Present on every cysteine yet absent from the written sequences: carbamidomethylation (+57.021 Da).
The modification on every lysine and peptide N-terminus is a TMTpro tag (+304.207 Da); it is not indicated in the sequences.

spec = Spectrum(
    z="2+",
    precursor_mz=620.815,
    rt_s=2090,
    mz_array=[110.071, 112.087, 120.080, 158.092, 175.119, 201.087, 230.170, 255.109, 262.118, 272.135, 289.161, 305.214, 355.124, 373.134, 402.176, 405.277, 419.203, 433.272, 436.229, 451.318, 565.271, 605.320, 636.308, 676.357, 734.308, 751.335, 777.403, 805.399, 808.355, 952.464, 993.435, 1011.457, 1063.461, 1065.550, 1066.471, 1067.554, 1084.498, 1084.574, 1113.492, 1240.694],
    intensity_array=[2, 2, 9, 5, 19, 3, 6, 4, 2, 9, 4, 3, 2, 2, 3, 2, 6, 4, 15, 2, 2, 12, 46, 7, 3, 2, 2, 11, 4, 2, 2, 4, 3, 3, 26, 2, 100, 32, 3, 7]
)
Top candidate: QGDAEFNR - 0.99
Modifications: only the fixed ones
Explained intensity: 47%
Backbone bonds with an ion: 7 of 7
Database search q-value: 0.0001
Source protein: Alpha-actinin-4 (Actn4, P57780)
Position in protein: 807-814
Order not shown by the fragments: none
Labelled peaks: 112.087: Imm-R-NH3; 120.080: Imm-F; 158.092: y1-NH3; 175.119: y1; 201.087: internal-AE; 262.118: internal-FN; 272.135: y2-NH3; 289.161: y2; 305.214: tag ion; 373.134: internal-GDAE; 405.277: a1; 419.203: y3-NH3; 433.272: b1; 436.229: y3; 565.271: y4; 605.320: b3; 636.308: y5; 676.357: b4; 734.308: y6-NH3; 751.335: y6; 777.403: a5; 805.399: b5; 808.355: y7; 952.464: b6

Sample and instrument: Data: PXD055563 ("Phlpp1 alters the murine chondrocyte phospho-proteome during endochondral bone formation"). The material is from Mus musculus. Recorded for this sample: material: chondrocytes; extract: total protein (unenriched); fraction: 10. Proteins were cut into peptides with trypsin. MS instrument: Orbitrap Fusion Lumos.